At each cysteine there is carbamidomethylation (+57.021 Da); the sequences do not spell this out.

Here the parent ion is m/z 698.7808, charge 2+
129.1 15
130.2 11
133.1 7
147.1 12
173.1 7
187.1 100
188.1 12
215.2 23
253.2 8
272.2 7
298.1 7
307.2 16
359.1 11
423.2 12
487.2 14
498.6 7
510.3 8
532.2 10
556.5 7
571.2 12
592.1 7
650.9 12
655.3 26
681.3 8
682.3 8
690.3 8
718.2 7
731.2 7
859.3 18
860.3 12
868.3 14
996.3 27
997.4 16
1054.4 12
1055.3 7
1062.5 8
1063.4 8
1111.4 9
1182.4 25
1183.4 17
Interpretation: TIADHCPDSACK, carrying a sodium ion in place of a proton (+21.982 Da) at an undetermined site
ID confidence: 0.90
Alternatives: none in contention
Protein: Catenin alpha-1 (CTNNA1, P35221) | Measured neutral mass: 1395.547 Da
Matched peaks: a2 = 187.1, y8 = 996.3, y10 = 1182.4, b2 = 215.2, y7 = 859.3, y10 M+1 = 1183.4, y2 = 307.2, y8 M+1 = 997.4, y1-H2O = 129.1, y1 = 147.1, y7 M+1 = 860.3, y9 = 1111.4, y6-NH3 = 682.3, a10 = 1062.5, a5 = 510.3, y6-H2O = 681.3

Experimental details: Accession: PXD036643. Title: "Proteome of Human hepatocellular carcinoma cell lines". The analysed material came from Homo sapiens. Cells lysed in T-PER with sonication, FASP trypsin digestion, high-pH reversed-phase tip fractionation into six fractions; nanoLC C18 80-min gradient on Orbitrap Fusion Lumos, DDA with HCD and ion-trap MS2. Proteolysis was carried out with trypsin. Method used for fragmentation: HCD. Fragment m/z values are accurate only to about 0.5.